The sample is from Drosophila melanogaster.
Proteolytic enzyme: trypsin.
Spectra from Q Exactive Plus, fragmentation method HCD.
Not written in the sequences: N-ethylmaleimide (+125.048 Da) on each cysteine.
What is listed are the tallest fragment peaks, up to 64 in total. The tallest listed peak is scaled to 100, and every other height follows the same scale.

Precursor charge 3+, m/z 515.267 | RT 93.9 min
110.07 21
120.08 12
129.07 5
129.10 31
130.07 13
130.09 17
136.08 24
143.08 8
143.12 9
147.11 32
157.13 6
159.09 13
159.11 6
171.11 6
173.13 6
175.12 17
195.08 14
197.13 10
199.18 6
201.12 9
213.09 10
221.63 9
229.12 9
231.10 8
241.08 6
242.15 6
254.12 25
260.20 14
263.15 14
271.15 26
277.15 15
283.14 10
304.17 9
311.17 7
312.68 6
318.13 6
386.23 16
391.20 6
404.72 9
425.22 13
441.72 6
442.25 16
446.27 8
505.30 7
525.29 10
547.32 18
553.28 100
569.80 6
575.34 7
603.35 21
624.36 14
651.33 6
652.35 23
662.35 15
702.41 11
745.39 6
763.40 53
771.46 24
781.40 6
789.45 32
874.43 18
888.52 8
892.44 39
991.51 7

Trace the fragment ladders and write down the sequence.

The neutral mass is 1542.779 Da for the 3+ precursor at m/z 515.267.

The y ladder begins at 19.018 (water plus a proton) and is read from the C-terminus:
y1 147.11: +128.09 = K
y2 260.20: +113.09 = L/I
y3 446.27: +186.07 = W
y4 547.32: +101.05 = T
y5 662.35: +115.03 = D
y6 763.40: +101.05 = T
y7 892.44: +129.04 = E
y8 991.51: +99.07 = V
The last y ion falls 552.28 short of MH+, which corresponds to an unassigned stretch

b ions read from the N-terminal end; the starting point is a proton (1.007):
b2 271.15: +270.14 = a gap (could be N + R, in either order)
b4 425.22: +154.07 = a gap (could be G + P, in either order)
b5 553.28: +128.06 = Q
b6 652.35: +99.07 = V
b7 781.40: +129.05 = E

Sequence with mass gaps: <gap 270.14><gap 154.07>QVETDTWLK. I and L are not distinguished.

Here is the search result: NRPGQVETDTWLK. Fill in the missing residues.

The gap of 270.14 is NR, calculated 270.144.
The gap of 154.07 is PG, calculated 154.074.
Total: 1542.779 Da calculated, 1542.779 Da from the precursor.

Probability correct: 99%
Annotated peaks:
147.11  y1
260.20  y2
446.27  y3
547.32  y4
662.35  y5
763.40  y6
892.44  y7
991.51  y8
271.15  b2
425.22  b4
553.28  b5
277.15  b5++
652.35  b6
781.40  b7
391.20  b7++
129.10  y1-H2O
130.09  y1-NH3
745.39  y6-H2O
874.43  y7-H2O
254.12  b2-NH3
525.29  a5
624.36  a6
201.12  internal VE-CO
213.09  internal ET-H2O
229.12  internal VE
231.10  internal ET
283.14  internal PGQ
318.13  internal TDT
159.09  immonium W